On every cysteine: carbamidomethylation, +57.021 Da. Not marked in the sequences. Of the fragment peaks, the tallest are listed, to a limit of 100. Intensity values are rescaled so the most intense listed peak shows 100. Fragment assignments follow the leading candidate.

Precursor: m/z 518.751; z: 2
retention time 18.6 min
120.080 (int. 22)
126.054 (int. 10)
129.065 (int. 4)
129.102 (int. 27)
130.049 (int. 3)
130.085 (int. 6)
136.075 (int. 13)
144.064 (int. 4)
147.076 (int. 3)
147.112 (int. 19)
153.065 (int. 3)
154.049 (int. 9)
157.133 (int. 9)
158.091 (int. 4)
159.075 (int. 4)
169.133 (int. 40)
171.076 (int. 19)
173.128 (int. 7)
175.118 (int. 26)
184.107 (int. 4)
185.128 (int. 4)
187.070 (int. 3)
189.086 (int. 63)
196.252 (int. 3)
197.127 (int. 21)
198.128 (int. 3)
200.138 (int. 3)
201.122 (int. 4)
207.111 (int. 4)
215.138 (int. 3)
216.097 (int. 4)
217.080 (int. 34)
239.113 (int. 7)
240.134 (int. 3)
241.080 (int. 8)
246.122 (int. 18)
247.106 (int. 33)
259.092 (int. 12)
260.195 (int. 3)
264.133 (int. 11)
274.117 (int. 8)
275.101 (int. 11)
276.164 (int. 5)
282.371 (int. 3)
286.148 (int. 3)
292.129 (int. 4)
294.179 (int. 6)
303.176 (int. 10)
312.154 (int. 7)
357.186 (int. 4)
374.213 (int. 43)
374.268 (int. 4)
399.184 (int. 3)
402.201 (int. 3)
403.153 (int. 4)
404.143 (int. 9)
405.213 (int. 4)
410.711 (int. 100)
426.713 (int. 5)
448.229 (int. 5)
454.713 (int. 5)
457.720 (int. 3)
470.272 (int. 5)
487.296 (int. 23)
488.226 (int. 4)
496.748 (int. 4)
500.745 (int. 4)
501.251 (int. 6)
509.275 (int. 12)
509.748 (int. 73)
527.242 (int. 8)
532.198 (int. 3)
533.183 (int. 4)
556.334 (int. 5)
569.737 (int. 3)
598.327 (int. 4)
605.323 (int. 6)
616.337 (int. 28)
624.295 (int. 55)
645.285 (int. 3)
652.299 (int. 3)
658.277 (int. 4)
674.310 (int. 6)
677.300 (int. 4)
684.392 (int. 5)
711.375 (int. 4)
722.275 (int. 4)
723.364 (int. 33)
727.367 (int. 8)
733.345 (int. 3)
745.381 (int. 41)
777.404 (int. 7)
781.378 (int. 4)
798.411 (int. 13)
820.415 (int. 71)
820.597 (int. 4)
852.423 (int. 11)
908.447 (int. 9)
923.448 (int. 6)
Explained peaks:
y1+: 147.112
y2+: 294.179
y5+: 624.295
y6+: 723.364
y7+: 820.415
y7++: 410.711
b2+: 217.080
y1-H2O+: 129.102
y1-NH3+: 130.085
y3-NH3+: 405.213
y7-NH3++: 402.201
a2+: 189.086
prec-H2O++: 509.748
internal PV-CO: 169.133
internal PV: 197.127
internal SQ: 216.097
internal PVD: 312.154
internal PVDS: 399.184
internal PVDSQ: 527.242
internal PVDSQF: 674.310
F immonium: 120.080
Top candidate: SEPVDSQFK, 99%
Chemical formula: C45H69N11O17; Matched intensity: 50%; Backbone bonds with an ion: 5 of 8; Organism: Caenorhabditis elegans; Stretches of unproven order: S1-E2, D5-Q7

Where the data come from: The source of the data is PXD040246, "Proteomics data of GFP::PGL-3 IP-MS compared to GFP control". Derived from Caenorhabditis elegans. Sample details: material: embryos; treatment: heat stress (26 °C); extract: GFP-Trap immunoprecipitation. Enzyme: trypsin. MS/MS on Orbitrap Exploris 480, fragmentation by HCD.